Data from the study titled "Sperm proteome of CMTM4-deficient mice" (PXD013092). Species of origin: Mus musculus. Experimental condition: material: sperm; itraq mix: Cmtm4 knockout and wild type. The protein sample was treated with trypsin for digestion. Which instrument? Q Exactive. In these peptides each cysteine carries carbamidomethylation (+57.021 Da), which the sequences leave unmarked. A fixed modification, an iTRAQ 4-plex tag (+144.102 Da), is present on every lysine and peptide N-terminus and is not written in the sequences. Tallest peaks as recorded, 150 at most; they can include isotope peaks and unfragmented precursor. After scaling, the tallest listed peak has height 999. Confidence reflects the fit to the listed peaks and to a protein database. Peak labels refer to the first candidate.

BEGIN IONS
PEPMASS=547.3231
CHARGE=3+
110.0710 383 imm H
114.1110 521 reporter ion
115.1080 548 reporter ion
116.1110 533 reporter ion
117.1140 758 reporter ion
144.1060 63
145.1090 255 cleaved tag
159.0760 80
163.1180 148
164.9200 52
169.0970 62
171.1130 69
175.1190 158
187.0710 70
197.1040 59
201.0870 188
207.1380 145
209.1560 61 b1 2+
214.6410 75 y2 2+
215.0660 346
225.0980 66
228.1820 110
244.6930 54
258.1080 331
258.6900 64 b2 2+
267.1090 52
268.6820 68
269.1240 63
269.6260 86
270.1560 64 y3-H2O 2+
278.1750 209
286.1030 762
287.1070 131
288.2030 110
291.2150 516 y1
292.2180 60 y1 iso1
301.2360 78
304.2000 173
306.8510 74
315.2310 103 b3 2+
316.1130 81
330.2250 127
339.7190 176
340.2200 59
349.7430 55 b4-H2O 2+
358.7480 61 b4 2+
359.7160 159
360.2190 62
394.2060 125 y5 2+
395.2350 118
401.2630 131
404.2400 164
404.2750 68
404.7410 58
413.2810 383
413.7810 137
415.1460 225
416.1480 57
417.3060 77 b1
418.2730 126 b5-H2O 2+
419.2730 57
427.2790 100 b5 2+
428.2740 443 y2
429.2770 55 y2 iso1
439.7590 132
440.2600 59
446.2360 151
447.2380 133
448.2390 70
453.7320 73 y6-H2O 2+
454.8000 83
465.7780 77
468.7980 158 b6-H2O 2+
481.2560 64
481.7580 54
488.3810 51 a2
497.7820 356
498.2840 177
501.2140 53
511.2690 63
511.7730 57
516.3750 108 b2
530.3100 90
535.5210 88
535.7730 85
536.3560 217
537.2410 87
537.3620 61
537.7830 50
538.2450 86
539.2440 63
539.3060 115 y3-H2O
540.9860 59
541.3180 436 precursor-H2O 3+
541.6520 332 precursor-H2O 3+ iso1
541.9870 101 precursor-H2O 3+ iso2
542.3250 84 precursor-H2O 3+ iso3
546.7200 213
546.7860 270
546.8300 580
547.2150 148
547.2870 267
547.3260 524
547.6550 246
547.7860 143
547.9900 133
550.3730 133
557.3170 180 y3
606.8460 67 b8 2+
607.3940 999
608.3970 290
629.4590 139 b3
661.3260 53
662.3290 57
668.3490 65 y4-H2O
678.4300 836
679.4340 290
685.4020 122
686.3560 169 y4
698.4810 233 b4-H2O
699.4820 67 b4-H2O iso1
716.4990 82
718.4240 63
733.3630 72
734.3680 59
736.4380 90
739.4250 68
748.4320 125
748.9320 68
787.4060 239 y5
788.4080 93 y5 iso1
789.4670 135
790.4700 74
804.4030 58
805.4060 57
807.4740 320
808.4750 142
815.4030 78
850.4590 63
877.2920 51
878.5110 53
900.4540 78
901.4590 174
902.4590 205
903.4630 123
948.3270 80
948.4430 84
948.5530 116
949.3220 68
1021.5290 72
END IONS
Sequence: KVLSHTEEHK
Match confidence: 0.99
Elemental formula: C64[13C]9H122N19[15N]3O20; Mass error: +3.4 ppm; Matched intensity: 32%; Cleavages seen: 9 of 9; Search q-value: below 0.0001; Source protein: Very-long-chain (3R)-3-hydroxyacyl-CoA dehydratase 2 (Hacd2, Q9D3B1); Protein's organism: Mus musculus